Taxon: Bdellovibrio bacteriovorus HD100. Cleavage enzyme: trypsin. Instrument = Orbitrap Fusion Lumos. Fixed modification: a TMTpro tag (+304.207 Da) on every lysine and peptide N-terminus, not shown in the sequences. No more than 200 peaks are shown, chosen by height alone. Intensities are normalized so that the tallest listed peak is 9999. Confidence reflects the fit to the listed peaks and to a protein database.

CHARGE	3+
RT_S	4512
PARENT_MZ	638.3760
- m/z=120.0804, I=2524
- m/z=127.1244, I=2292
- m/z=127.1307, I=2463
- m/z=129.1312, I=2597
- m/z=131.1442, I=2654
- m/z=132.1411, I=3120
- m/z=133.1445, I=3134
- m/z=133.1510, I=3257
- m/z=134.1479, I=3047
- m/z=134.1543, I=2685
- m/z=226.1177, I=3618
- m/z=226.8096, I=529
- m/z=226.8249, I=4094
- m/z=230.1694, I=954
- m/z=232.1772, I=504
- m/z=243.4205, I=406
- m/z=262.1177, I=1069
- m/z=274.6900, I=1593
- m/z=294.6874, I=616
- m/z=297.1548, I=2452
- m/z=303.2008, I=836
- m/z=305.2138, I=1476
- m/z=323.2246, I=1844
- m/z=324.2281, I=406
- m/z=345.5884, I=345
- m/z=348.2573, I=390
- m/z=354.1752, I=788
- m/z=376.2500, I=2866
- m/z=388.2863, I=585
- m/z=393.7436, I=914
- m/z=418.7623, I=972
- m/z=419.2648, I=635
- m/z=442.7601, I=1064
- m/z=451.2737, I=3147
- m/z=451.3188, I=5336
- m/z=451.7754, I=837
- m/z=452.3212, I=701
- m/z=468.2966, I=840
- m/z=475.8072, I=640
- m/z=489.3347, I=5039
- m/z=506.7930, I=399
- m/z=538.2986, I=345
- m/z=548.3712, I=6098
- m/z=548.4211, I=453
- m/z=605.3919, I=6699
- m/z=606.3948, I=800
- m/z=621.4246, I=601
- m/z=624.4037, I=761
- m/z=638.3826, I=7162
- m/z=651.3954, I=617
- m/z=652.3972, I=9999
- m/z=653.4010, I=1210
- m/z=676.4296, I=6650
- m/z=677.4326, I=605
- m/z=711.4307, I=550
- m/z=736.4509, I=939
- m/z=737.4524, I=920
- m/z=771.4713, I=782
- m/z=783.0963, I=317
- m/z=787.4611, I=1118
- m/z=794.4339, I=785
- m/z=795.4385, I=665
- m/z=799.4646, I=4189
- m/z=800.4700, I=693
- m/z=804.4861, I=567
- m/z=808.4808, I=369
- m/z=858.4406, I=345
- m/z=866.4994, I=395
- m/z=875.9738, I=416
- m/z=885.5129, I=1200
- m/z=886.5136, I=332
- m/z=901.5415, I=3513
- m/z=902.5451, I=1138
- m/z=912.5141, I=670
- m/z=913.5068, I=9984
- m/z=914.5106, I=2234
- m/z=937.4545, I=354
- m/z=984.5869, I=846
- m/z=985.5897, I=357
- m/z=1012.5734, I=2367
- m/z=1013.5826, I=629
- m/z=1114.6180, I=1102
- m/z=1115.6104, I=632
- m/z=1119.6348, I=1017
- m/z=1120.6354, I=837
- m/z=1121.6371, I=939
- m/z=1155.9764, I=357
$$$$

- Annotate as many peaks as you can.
  y1 451.3188; y2 548.3712; y2^2+ 274.6900; y3 605.3919; y3^2+ 303.2008; y4 676.4296; y5 804.4861; y6 901.5415; y6^2+ 451.2737; b1 376.2500; b2 489.3347; b3 652.3972; b4 799.4646; b5 913.5068; b6 1012.5734; y3-NH3^2+ 294.6874; y5-NH3 787.4611; y6-NH3^2+ 442.7601; a1 348.2573; a3 624.4037; a4 771.4713; a5 885.5129; a6 984.5869; int(PQ) 226.1177; int(FN) 262.1177; int(PQA) 297.1548; int(PQAG) 354.1752; imm(F) 120.0804; intact tag 305.2138; reporter 127.1244; reporter 127.1307; reporter 129.1312; reporter 131.1442; reporter 132.1411; reporter 133.1445; reporter 133.1510; reporter 134.1479; reporter 134.1543; y6^2+ isotope 451.7754; y1 isotope 452.3212; y3 isotope 606.3948; b3 isotope 653.4010; y4 isotope 677.4326; b4 isotope 800.4700; a5 isotope 886.5136; y6 isotope 902.5451; b5 isotope 914.5106; a6 isotope 985.5897; b6 isotope 1013.5826

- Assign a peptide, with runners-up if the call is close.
  ALYFNVPQAGPK
How sure: 99%

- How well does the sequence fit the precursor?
  Since the calculated m/z is 638.3762, the error works out to -0.3 ppm.

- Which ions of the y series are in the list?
  y1, y2, y3, y4, y5 and y6.

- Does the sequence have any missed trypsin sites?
  None.

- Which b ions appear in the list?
  b1, b2, b3, b4, b5 and b6.